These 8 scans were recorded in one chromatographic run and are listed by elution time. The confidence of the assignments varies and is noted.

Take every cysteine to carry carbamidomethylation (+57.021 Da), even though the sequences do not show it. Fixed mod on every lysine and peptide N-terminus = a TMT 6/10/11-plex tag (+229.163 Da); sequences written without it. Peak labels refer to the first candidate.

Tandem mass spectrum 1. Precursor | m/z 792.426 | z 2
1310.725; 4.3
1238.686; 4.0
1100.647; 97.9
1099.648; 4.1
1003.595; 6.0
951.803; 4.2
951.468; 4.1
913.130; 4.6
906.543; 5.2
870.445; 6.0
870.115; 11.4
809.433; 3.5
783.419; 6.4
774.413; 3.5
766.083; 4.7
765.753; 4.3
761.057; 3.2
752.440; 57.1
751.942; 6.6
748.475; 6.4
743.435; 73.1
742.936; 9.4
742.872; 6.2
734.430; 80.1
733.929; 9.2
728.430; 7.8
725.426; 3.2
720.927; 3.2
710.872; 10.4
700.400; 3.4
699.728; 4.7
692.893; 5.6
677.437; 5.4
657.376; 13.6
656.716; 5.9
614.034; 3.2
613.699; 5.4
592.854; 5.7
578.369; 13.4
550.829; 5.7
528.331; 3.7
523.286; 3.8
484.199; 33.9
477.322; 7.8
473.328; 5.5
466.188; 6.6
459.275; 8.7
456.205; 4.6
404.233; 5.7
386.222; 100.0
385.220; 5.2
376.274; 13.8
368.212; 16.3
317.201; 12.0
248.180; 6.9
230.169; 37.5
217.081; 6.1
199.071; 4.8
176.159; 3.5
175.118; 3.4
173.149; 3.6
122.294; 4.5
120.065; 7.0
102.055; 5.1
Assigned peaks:
| m/z | ion |
|---|---|
| 376.274 | y1 |
| 477.322 | y2 |
| 578.369 | y3 |
| 677.437 | y4 |
| 748.475 | y5 |
| 906.543 | y7 |
| 1003.595 | y8 |
| 1100.647 | y9 |
| 550.829 | y9 2+ |
| 317.201 | b1 |
| 484.199 | b2 |
| 386.222 | b2-H3PO4 |
| 466.188 | b2-H2O |
| 809.433 | b7-H3PO4 |
| 456.205 | a2 |
| 743.435 | precursor-H3PO4 2+ |
| 783.419 | precursor-H2O 2+ |
| 523.286 | int. PPSAAV |
| 230.169 | intact tag |
Peptide: SS[+79.9663]PPSAAVTTK - confident, 98%
Observed mass: 1582.837 Da

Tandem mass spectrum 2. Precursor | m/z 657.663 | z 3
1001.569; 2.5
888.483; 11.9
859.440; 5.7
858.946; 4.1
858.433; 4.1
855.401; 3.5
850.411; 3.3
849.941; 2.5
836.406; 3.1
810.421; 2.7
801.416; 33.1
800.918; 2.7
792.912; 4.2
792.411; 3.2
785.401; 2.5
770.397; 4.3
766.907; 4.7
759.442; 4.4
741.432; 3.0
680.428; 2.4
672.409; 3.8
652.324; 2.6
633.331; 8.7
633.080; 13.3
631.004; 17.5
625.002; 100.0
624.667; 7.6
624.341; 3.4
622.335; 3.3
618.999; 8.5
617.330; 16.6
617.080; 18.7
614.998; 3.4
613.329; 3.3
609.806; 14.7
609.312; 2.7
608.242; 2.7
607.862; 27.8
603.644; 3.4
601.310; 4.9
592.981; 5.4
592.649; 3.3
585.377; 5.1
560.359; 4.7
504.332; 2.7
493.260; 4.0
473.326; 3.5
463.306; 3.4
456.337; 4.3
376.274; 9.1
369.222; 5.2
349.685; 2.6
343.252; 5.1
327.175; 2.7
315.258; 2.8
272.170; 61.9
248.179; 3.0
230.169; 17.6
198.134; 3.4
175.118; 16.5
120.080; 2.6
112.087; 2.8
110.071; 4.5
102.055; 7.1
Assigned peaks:
| m/z | ion |
|---|---|
| 175.118 | y1 |
| 272.170 | y2 |
| 343.252 | b1 |
| 456.337 | b2 |
| 585.377 | b3 |
| 672.409 | b4 |
| 759.442 | b5 |
| 888.483 | b6 |
| 1001.569 | b7 |
| 766.907 | b12 2+ |
| 850.411 | b13 2+ |
| 349.685 | y6-H3PO4 2+ |
| 785.401 | y7-H3PO4 |
| 493.260 | y9-H3PO4 2+ |
| 741.432 | b5-H2O |
| 801.416 | b13-H3PO4 2+ |
| 849.941 | b14-H3PO4 2+ |
| 315.258 | a1 |
| 625.002 | precursor-H3PO4 3+ |
| 102.055 | E immonium |
| 112.087 | R-NH3 immonium |
| 230.169 | intact tag |
Peptide: LLESSELSSNSRS[+79.9663]PR - probable, 95%
Observed mass: 1969.967 Da

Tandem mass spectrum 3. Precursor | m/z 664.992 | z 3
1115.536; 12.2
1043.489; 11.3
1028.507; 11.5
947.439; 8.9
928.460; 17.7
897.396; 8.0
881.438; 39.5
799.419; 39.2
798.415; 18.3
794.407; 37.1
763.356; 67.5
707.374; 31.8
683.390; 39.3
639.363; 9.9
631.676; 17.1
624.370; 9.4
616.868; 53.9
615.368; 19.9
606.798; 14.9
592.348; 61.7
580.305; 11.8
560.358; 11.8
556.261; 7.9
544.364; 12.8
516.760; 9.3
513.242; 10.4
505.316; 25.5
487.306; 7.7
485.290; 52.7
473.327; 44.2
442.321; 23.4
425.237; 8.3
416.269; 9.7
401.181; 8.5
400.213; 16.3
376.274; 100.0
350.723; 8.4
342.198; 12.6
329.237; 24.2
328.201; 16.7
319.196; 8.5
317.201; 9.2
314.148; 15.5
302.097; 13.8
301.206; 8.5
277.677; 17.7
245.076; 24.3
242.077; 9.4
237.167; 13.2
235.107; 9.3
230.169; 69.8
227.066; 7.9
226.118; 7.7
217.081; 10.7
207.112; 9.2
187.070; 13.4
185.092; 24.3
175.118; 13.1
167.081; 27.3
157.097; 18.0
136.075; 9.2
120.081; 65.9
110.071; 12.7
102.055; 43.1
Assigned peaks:
| m/z | ion |
|---|---|
| 376.274 | y1 |
| 505.316 | y2 |
| 592.348 | y3 |
| 707.374 | y4 |
| 794.407 | y5 |
| 881.438 | y6 |
| 1028.507 | y7 |
| 1115.536 | y8 |
| 606.798 | y9 2+ |
| 317.201 | b1 |
| 416.269 | b2 |
| 487.306 | y2-H2O |
| 485.290 | b3-H3PO4 |
| 683.390 | b5-H3PO4 |
| 763.356 | b5-H2O |
| 947.439 | b7-H2O |
| 157.097 | int. PS-CO |
| 167.081 | int. PS-H2O |
| 185.092 | int. PS |
| 207.112 | int. SF-CO |
| 217.081 | int. SE |
| 235.107 | int. SF |
| 102.055 | E immonium |
| 120.081 | F immonium |
| 230.169 | intact tag |
Peptide: SVS[+79.9663]PTPSFSSDSEK - confident, 99%
Observed mass: 1991.954 Da

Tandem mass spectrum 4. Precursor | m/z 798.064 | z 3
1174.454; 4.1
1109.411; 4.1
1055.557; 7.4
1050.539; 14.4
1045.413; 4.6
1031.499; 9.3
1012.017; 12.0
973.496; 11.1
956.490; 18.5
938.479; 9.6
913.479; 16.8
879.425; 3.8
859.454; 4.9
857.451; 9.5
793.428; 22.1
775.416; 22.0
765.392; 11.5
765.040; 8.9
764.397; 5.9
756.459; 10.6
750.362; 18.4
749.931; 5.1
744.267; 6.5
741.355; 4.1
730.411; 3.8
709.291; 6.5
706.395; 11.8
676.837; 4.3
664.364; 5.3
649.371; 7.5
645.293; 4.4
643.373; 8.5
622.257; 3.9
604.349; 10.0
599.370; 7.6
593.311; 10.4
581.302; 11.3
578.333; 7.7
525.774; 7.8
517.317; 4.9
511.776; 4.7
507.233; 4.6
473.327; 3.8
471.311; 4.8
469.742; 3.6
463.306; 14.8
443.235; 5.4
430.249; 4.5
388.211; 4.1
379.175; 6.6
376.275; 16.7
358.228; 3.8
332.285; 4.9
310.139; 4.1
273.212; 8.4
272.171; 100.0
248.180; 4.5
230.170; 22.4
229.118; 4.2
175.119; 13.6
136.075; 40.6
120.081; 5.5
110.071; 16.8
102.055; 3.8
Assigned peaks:
| m/z | ion |
|---|---|
| 175.119 | y1 |
| 272.171 | y2 |
| 581.302 | y5 |
| 517.317 | b3 |
| 604.349 | b4 |
| 913.479 | b7 |
| 1050.539 | b8 |
| 525.774 | b8 2+ |
| 857.451 | b15-H3PO4 2+ |
| 1012.017 | b18-H3PO4 2+ |
| 310.139 | int. PPD |
| 110.071 | H immonium |
| 230.170 | intact tag |
Peptide: SLSSPPDHPPSVTLS[+79.9663]PPDPR - likely, 65% / SLSSPPDHPPS[+79.9663]VTLSPPDPR - unlikely, 15% / SLSSPPDHPPSVT[+79.9663]LSPPDPR - unlikely, 10%
Observed mass: 2391.170 Da

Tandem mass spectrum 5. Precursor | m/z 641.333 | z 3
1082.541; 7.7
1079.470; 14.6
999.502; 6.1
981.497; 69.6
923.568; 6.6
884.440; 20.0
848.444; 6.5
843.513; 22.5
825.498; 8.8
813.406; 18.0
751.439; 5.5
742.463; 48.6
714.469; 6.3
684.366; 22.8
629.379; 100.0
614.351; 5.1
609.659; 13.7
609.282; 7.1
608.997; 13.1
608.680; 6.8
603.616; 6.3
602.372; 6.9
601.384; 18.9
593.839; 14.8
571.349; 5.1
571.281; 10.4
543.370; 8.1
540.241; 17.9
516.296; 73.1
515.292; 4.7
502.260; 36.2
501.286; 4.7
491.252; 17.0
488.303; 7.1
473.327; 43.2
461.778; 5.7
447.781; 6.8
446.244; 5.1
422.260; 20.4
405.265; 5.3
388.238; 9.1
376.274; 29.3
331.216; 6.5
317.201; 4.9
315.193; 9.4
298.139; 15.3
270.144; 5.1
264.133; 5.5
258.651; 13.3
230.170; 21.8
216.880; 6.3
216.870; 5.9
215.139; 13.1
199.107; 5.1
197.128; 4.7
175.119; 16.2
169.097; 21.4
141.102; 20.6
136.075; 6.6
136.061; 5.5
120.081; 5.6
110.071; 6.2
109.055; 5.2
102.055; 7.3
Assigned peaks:
| m/z | ion |
|---|---|
| 175.119 | y1 |
| 502.260 | y4 |
| 1079.470 | y9 |
| 540.241 | y9 2+ |
| 317.201 | b1 |
| 388.238 | b2 |
| 516.296 | b3 |
| 629.379 | b4 |
| 742.463 | b5 |
| 843.513 | b6 |
| 571.281 | y5-H3PO4 |
| 684.366 | y6-H3PO4 |
| 813.406 | y7-H3PO4 |
| 884.440 | y8-H3PO4 |
| 981.497 | y9-H3PO4 |
| 491.252 | y9-H3PO4 2+ |
| 1082.541 | y10-H3PO4 |
| 825.498 | b6-H2O |
| 488.303 | a3 |
| 601.384 | a4 |
| 714.469 | a5 |
| 141.102 | int. PA-CO |
| 169.097 | int. PA |
| 197.128 | int. LT-H2O |
| 199.107 | int. TP |
| 215.139 | int. LT |
| 270.144 | int. TPA |
| 298.139 | int. PAE |
| 102.055 | E immonium |
| 230.170 | intact tag |
Peptide: SAQLLTPAELS[+79.9663]PTER - confident, 99%
Observed mass: 1920.977 Da

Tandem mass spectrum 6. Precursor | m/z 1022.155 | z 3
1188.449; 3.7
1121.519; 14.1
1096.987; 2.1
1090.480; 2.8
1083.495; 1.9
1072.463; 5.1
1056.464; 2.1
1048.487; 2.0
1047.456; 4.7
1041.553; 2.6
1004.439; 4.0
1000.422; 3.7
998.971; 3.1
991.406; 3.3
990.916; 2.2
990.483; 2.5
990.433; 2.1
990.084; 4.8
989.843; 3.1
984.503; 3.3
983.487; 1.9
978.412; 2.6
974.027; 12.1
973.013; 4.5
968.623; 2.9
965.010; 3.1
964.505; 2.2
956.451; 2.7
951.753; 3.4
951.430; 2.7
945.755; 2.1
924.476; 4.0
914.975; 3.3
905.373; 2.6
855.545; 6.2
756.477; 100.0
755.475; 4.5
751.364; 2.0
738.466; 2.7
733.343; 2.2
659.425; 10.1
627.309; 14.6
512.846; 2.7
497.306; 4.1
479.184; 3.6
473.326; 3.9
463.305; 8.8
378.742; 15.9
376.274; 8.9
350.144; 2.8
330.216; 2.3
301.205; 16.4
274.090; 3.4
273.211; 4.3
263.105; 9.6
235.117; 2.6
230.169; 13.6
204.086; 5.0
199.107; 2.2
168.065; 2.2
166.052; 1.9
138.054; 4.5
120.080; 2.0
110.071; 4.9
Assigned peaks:
| m/z | ion |
|---|---|
| 376.274 | y1 |
| 463.305 | y2 |
| 659.425 | y4 |
| 330.216 | y4 2+ |
| 756.477 | y5 |
| 378.742 | y5 2+ |
| 855.545 | y6 |
| 968.623 | y7 |
| 301.205 | b1 |
| 1121.519 | b8 |
| 738.466 | y5-H2O |
| 973.013 | y16-H3PO4 2+ |
| 627.309 | b4-H3PO4 |
| 905.373 | b6-H2O |
| 924.476 | b7-H3PO4 |
| 1004.439 | b7-H2O |
| 751.364 | b12-H3PO4 2+ |
| 1056.464 | b17-H3PO4 2+ |
| 273.211 | a1 |
| 199.107 | int. PT |
| 235.117 | int. PH |
| 350.144 | int. PHD |
| 479.184 | int. PHDE |
| 110.071 | H immonium |
| 230.169 | intact tag |
Peptide: APCS[+79.9663]PTVVPHDES[+79.9663]SQDLVPPVSK - possible, 50% / APCS[+79.9663]PTVVPHDESS[+79.9663]QDLVPPVSK - possible, 45%
Observed mass: 3063.443 Da

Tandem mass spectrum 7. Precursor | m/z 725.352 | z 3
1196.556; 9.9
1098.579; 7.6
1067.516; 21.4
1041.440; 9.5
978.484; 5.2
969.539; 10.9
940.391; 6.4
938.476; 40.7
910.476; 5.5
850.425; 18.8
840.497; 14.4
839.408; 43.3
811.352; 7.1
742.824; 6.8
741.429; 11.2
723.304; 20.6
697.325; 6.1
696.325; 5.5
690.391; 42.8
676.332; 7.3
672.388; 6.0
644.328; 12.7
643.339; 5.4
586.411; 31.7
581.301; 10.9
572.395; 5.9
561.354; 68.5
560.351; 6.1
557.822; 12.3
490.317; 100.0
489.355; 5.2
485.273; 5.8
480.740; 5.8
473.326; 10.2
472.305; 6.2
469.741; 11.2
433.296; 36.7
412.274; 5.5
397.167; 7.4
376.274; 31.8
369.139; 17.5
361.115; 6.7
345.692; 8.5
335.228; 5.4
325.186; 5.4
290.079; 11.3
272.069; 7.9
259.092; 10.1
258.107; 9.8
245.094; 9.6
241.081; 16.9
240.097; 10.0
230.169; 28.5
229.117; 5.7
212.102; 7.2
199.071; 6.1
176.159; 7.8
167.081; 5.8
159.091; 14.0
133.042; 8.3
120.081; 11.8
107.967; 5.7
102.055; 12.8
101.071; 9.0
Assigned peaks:
| m/z | ion |
|---|---|
| 376.274 | y1 |
| 433.296 | y2 |
| 490.317 | y3 |
| 561.354 | y4 |
| 690.391 | y5 |
| 850.425 | y6 |
| 978.484 | y7 |
| 397.167 | b1 |
| 839.408 | b5 |
| 938.476 | b6 |
| 1067.516 | b7 |
| 1196.556 | b8 |
| 472.305 | y3-H2O |
| 672.388 | y5-H2O |
| 480.740 | y7-H2O 2+ |
| 412.274 | b2-H3PO4 |
| 741.429 | b5-H3PO4 |
| 840.497 | b6-H3PO4 |
| 969.539 | b7-H3PO4 |
| 1098.579 | b8-H3PO4 |
| 910.476 | a6 |
| 229.117 | int. VE |
| 240.097 | int. EQ-H2O |
| 241.081 | int. EE-H2O |
| 258.107 | int. EQ |
| 259.092 | int. EE |
| 272.069 | int. CE-H2O |
| 290.079 | int. CE |
| 361.115 | int. CEA |
| 101.071 | Q immonium |
| 102.055 | E immonium |
| 133.042 | C(cam) immonium |
| 230.169 | intact tag |
Peptide: S[+79.9663]LSELVEEQCEAGGK - likely, 80% / SLS[+79.9663]ELVEEQCEAGGK - unlikely, 20%
Observed mass: 2173.034 Da

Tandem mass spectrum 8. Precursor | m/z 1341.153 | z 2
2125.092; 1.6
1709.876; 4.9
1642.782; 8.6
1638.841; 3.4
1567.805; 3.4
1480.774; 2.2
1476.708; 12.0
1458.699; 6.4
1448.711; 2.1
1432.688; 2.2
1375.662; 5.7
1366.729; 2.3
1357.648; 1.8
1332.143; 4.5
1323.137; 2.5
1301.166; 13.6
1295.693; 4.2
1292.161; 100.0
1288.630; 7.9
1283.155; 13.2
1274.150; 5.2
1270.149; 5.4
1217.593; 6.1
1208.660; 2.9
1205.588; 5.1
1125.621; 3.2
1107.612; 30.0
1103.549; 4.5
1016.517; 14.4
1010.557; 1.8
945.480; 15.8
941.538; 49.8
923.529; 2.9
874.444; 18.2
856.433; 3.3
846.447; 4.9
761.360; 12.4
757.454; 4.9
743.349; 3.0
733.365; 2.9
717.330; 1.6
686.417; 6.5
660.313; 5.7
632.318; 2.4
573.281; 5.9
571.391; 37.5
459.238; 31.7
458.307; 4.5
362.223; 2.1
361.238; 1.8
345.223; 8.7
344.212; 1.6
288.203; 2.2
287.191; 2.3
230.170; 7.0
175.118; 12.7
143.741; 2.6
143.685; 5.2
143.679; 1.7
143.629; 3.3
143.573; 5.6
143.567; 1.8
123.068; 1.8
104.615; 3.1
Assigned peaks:
| m/z | ion |
|---|---|
| 175.118 | y1 |
| 288.203 | y2 |
| 345.223 | y3 |
| 458.307 | y4 |
| 571.391 | y5 |
| 686.417 | y6 |
| 757.454 | y7 |
| 941.538 | y9 |
| 1205.588 | y11 |
| 287.191 | b1 |
| 344.212 | b2 |
| 459.238 | b3 |
| 573.281 | b4 |
| 660.313 | b5 |
| 761.360 | b6 |
| 874.444 | b7 |
| 945.480 | b8 |
| 1016.517 | b9 |
| 1103.549 | b10 |
| 1217.593 | b11 |
| 1288.630 | b12 |
| 1375.662 | b13 |
| 1476.708 | b14 |
| 923.529 | y9-H2O |
| 1010.557 | y10-H3PO4 |
| 1107.612 | y11-H3PO4 |
| 1208.660 | y12-H3PO4 |
| 1295.693 | y13-H3PO4 |
| 1366.729 | y14-H3PO4 |
| 1480.774 | y15-H3PO4 |
| 1567.805 | y16-H3PO4 |
| 1638.841 | y17-H3PO4 |
| 1709.876 | y18-H3PO4 |
| 2125.092 | y22-H3PO4 |
| 743.349 | b6-H2O |
| 856.433 | b7-H2O |
| 1357.648 | b13-H2O |
| 1458.699 | b14-H2O |
| 1642.782 | b16-H3PO4 |
| 632.318 | a5 |
| 733.365 | a6 |
| 846.447 | a7 |
| 1448.711 | a14 |
| 1292.161 | precursor-H3PO4 2+ |
| 1332.143 | precursor-H2O 2+ |
| 230.170 | intact tag |
Peptide: GGDNSTIAASNASTPS[+79.9663]PSADLLGLR - confident, 99%
Observed mass: 2680.291 Da

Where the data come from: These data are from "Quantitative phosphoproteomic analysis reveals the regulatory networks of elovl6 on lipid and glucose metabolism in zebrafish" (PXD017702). The sample is from Danio rerio. Conditions of this sample: material: liver; extract: IMAC phosphopeptide enrichment; tmt mix: wild type and elovl6 knockout livers. Protein digestion was performed with trypsin. For these measurements the instrument was Q Exactive Plus and fragmentation was done by HCD.